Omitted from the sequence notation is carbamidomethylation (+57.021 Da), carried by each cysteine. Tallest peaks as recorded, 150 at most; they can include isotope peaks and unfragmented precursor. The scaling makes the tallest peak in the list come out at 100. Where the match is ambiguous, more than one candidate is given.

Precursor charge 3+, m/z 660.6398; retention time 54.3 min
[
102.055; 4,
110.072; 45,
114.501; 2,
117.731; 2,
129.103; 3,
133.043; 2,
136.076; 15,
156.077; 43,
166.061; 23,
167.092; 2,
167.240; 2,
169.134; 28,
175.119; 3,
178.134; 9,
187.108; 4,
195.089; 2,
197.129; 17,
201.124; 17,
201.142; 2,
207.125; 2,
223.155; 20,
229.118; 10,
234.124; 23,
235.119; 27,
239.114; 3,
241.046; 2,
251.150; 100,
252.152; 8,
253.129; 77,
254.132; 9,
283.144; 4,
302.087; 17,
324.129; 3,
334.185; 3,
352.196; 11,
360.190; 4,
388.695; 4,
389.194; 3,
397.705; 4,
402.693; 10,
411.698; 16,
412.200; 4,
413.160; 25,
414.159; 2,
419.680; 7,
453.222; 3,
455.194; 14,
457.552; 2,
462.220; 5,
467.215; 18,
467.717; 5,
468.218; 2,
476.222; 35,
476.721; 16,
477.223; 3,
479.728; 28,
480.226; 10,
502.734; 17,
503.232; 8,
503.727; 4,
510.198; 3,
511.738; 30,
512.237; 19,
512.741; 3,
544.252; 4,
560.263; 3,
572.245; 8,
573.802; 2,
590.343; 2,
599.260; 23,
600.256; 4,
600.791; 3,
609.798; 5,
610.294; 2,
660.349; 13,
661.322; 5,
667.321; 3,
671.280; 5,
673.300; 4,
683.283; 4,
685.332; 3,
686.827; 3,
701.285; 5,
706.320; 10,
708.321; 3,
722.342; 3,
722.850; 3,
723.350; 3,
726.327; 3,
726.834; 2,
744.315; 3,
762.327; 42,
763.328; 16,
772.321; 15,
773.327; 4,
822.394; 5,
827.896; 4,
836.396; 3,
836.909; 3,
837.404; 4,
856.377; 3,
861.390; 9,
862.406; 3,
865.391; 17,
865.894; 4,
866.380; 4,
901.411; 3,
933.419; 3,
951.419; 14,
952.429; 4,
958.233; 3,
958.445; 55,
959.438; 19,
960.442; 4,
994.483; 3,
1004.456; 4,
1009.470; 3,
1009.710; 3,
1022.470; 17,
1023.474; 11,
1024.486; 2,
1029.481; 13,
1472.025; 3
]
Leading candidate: LHTFEGHEAPVYSVCPH
Assignment confidence: 0.99
Modifications: only the fixed ones; Molecular formula: C89H126N24O26S; Theoretical neutral mass: 1978.8996 Da; Mass error: -1.0 ppm; Matched intensity: 73%; Bonds covered: 12 of 16; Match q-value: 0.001; Neutral mass: 1978.898 Da; Specificity: one end was not made by the enzyme; Order taken from the database: L1-H2, F4-G6, S13-V14
Annotation: 102.06 immonium E | 110.07 immonium H | 133.04 immonium C(cam) | 136.08 immonium Y | 156.08 y1 | 167.09 int(GH-CO) | 169.13 int(PV-CO) | 187.11 int(SV) | 195.09 int(GH) | 197.13 int(PV) | 223.16 a2 | 235.12 y2-H2O | 239.11 int(HT) | 251.15 b2 | 252.15 b2 isotope | 253.13 y2 | 254.13 y2 isotope | 324.13 int(EGH) | 334.19 b3-H2O | 352.20 b3 | 360.19 int(PVY) | 402.69 b7-H2O++ | 411.70 b7++ | 412.20 b7++ isotope | 413.16 y3 | 414.16 y3 isotope | 467.22 b8-H2O++ | 467.72 b8-H2O++ isotope | 468.22 b8-H2O++ 2nd isotope | 476.22 b8++ | 476.72 b8++ isotope | 477.22 b8++ 2nd isotope | 479.73 y8++ | 480.23 y8++ isotope | 502.73 b9-H2O++ | 503.23 b9-H2O++ isotope | 510.20 int(YSVC) | 511.74 b9++ | 512.24 b9++ isotope | 512.74 b9++ 2nd isotope | 560.26 b10++ | 599.26 y5 | 600.79 b11-H2O++ | 609.80 b11++ | 610.29 b11++ isotope | 667.32 b6-H2O | 685.33 b6 | 706.32 int(PVYSVC) | 744.32 y6-H2O | 762.33 y6 | 763.33 y6 isotope | 822.39 b7 | 856.38 y15-H2O++ | 861.39 y7 | 865.39 y15++ | 865.89 y15++ isotope | 933.42 b8-H2O | 958.45 y8 | 1004.46 b9-H2O | 1022.47 b9 | 1023.47 b9 isotope | 1024.49 b9 2nd isotope | 1029.48 y9

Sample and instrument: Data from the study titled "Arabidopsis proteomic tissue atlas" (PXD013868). Sample organism: Arabidopsis thaliana. Experimental condition: strain: Columbia-0; genotype: wild type. Proteins were subjected to digestion with trypsin. These are HCD spectra acquired on Q Exactive HF.